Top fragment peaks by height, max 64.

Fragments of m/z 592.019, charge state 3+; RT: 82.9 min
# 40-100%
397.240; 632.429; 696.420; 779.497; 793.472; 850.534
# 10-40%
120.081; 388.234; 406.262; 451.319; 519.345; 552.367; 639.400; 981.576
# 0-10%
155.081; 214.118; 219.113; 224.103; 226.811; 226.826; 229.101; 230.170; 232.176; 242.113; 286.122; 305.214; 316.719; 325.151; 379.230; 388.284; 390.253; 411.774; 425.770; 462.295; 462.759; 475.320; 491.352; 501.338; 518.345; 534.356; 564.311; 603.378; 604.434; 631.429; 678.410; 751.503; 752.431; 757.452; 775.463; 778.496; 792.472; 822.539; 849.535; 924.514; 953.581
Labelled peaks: Imm-F at 120.081, int(PG) at 155.081, int(FA) at 219.113, int(PGS-H2O) at 224.103, int(MP) at 229.101, int(PGS) at 242.113, int(MPG) at 286.122, intact tag at 305.214, y5-H2O 2+ at 388.234, y5 2+ at 397.240, b1 at 406.262, y1 at 451.319, y6 2+ at 462.759, a2 at 491.352, b2-H2O at 501.338, b2 at 519.345, y2-H2O at 534.356, y2 at 552.367, a3 at 604.434, b3 at 632.429, y3 at 639.400, y4-H2O at 678.410, y4 at 696.420, a4 at 751.503, y5-H2O at 775.463, b4 at 779.497, y5 at 793.472, a5 at 822.539, b5 at 850.534, y6 at 924.514, a6 at 953.581, b6 at 981.576
Best hit: (tmtpro)-TLIFAMPGSTK(tmtpro), probability 99%
Modified residues: a TMTpro tag on the N-terminus and a TMTpro tag on K11
Molecular formula: C69[13C]14H138N14[15N]4O21S
Explained intensity: 90%
Cleavages seen: 10 of 10
Measured neutral mass: 1773.035 Da
Residues the ladder does not order: none

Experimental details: Proteolytic enzyme: trypsin. Mass spectrometer: Orbitrap Fusion Lumos.